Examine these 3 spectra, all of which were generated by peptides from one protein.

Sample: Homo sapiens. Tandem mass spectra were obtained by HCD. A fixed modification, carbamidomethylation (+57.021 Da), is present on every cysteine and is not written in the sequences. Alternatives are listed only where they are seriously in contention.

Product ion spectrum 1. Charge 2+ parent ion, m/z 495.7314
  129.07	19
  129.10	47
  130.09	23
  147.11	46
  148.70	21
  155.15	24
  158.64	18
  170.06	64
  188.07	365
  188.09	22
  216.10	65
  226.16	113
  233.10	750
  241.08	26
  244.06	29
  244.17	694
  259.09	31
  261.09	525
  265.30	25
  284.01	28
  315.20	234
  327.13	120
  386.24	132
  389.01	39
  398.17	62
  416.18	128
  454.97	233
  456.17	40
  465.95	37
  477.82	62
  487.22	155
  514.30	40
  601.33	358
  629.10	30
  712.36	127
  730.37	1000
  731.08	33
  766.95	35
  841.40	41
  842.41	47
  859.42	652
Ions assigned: 147.11 [y1] | 244.17 [y2] | 315.20 [y3] | 386.24 [y4] | 514.30 [y5] | 601.33 [y6] | 730.37 [y7] | 859.42 [y8] | 261.09 [b2] | 129.10 [y1-H2O] | 130.09 [y1-NH3] | 226.16 [y2-H2O] | 712.36 [y7-H2O] | 841.40 [y8-H2O] | 233.10 [a2] | 487.22 [p-NH3++] | 216.10 [internal SQ] | 241.08 [internal EE-H2O] | 259.09 [internal EE] | 416.18 [internal ESQA]
Top candidate: MEESQAAPK, probability 0.99

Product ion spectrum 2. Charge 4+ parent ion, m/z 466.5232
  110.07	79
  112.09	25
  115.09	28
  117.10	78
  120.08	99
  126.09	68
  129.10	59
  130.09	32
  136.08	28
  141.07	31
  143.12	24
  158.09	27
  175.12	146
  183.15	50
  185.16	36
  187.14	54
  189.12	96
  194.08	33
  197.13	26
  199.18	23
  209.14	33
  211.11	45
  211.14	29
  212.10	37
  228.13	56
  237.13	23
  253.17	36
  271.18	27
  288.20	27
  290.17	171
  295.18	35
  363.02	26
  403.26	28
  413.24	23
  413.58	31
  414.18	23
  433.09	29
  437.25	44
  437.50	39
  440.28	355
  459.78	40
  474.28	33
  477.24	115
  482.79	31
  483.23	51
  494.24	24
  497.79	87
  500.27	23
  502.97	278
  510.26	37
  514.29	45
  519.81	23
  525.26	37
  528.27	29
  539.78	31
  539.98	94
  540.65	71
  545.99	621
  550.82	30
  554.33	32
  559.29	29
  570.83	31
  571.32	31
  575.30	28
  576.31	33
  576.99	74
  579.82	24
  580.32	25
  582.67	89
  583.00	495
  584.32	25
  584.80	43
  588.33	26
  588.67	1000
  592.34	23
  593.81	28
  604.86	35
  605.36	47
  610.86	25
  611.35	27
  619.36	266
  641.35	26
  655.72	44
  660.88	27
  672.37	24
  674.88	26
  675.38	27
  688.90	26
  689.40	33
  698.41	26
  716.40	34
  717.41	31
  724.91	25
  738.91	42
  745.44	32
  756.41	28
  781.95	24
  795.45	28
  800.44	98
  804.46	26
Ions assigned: 175.12 [y1] | 288.20 [y2] | 295.18 [y5++] | 800.44 [y7] | 514.29 [y9++] | 570.83 [y10++] | 619.36 [y11++] | 413.24 [y11+++] | 502.97 [y13+++] | 545.99 [y14+++] | 588.67 [y15+++] | 228.13 [b2] | 158.09 [y1-NH3] | 271.18 [y2-NH3] | 688.90 [y12-NH3++] | 745.44 [y13-NH3++] | 211.11 [b2-NH3] | 183.15 [internal PI-CO] | 211.14 [internal PI] | 212.10 [internal PN] | 112.09 [imm. R-NH3] | 120.08 [imm. F] | 413.58 [y11+++ isotope] | 689.40 [y12-NH3++ isotope]
Top candidate: VQELRPIARPNPGFLR, probability 0.99

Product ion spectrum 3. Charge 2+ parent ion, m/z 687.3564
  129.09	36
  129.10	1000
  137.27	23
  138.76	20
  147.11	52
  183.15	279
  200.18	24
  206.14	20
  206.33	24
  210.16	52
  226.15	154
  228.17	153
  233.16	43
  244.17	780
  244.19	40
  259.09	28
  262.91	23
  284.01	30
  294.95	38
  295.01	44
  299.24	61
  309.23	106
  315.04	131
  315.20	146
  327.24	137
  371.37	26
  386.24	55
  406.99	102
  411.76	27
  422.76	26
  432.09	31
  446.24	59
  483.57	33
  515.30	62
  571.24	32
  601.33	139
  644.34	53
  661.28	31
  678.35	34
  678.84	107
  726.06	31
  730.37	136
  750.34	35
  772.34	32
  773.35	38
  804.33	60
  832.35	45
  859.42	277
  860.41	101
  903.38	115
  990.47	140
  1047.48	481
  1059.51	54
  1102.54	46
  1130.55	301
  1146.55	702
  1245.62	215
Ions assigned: 147.11 [y1] | 244.17 [y2] | 315.20 [y3] | 386.24 [y4] | 601.33 [y6] | 730.37 [y7] | 859.42 [y8] | 990.47 [y9] | 1047.48 [y10] | 1146.55 [y11] | 1245.62 [y12] | 228.17 [b2] | 327.24 [b3] | 515.30 [b5] | 644.34 [b6] | 860.41 [b8] | 1059.51 [b10] | 1130.55 [b11] | 129.10 [y1-H2O] | 226.15 [y2-H2O] | 210.16 [b2-H2O] | 309.23 [b3-H2O] | 200.18 [a2] | 299.24 [a3] | 678.35 [p-H2O++] | 678.84 [p-NH3++] | 259.09 [internal EE]
Top candidate: KVVGMEESQAAPK, probability 0.99

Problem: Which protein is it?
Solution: Protein phosphatase Slingshot homolog 3 (SSH3, Q8TE77).

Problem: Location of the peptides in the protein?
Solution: VQELRPIARPNPGFLR (443-458), KVVGMEESQAAPK (511-523), MEESQAAPK (515-523).

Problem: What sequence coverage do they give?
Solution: 29 of 659 residues (4%).